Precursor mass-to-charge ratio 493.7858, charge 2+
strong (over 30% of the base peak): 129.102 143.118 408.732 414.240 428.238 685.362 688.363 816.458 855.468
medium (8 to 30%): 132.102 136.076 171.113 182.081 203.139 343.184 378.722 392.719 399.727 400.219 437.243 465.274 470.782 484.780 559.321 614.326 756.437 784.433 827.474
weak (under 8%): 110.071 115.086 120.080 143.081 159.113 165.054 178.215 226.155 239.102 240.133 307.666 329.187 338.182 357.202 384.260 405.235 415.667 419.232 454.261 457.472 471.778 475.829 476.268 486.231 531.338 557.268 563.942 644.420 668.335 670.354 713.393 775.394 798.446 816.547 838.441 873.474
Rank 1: GLKEREAAL [secure, 99%]
Calculated mass: 985.5556 Da; Precursor error: +1.4 ppm; Intensity explained: 65%; Bonds covered: 7 of 8; Protein match: Zinc finger protein 609 (ZNF609, O15014); Protein positions: 1028-1036; Taxon: Homo sapiens; Observed mass: 985.557 Da
Identified fragments:
132.10 → y1
203.14 → y2
559.32 → y5
688.36 → y6
816.46 → y7
408.73 → y7^2
465.27 → y8^2
171.11 → b2
713.39 → b6
357.20 → b6^2
784.43 → b7
392.72 → b7^2
855.47 → b8
428.24 → b8^2
670.35 → y6-H2O
798.45 → y7-H2O
399.73 → y7-H2O^2
400.22 → y7-NH3^2
838.44 → b8-NH3
419.23 → b8-H2O^2
143.12 → a2
756.44 → a7
827.47 → a8
484.78 → prec-H2O^2
115.09 → int AA-CO
143.08 → int AA
486.23 → int EREA

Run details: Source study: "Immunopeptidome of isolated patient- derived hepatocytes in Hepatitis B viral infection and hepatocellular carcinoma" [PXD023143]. Material from Homo sapiens was analysed. Recorded for this sample: extract: HLA-I bound peptides (immunoprecipitation). Data were acquired on peptides that had not been treated with a protease. Fragmentation was carried out by HCD, with Orbitrap Fusion Lumos as the instrument.